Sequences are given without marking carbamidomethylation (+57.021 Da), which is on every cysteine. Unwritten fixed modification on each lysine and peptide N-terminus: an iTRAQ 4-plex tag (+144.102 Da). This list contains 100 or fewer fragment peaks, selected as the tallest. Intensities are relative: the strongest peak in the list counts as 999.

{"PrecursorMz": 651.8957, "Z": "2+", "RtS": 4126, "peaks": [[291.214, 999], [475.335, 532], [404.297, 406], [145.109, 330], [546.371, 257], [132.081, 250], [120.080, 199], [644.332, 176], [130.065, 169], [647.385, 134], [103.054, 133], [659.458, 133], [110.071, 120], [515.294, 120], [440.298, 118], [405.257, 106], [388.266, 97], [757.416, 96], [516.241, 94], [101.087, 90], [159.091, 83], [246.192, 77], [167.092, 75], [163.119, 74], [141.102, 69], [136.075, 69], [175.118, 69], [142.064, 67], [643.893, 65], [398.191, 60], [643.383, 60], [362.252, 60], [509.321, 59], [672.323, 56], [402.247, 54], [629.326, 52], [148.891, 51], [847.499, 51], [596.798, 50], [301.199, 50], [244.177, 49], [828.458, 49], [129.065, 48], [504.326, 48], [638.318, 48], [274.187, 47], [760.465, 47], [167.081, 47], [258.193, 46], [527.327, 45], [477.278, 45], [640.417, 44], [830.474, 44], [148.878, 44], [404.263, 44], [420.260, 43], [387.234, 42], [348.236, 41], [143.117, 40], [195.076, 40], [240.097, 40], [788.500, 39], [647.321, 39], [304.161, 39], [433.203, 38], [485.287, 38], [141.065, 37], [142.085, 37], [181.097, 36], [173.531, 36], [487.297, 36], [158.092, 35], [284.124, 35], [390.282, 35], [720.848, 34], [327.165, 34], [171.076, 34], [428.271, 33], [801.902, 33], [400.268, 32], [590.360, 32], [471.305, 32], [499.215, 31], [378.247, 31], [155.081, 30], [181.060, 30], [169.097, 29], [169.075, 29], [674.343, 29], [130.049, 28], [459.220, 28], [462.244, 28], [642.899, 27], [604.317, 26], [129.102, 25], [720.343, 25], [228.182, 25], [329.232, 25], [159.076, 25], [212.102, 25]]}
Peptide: IEQELAAIK, probability 99%
Modified residues: only the fixed ones
Calculated monoisotopic mass: 1301.7798 Da
Precursor mass error: -2.3 ppm
Share of listed intensity explained: 42%
Cleavages seen: 8 of 8
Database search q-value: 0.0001
Protein's organism: Homo sapiens
Precursor neutral mass: 1301.777 Da
Residues the ladder does not order: none
Assignments: 145.109 [cleaved tag]; 258.193 [b1]; 274.187 [y1-NH3]; 291.214 [y1]; 387.234 [b2]; 404.297 [y2]; 475.335 [y3]; 487.297 [a3]; 515.294 [b3]; 546.371 [y4]; 643.383 [prec-NH3^2]; 644.332 [b4]; 659.458 [y5]; 757.416 [b5]; 788.500 [y6]; 828.458 [b6]

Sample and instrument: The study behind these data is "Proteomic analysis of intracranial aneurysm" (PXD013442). The specimen is from Homo sapiens. Proteins were digested with trypsin. Tandem mass spectra were obtained on LTQ Orbitrap by means of HCD fragmentation.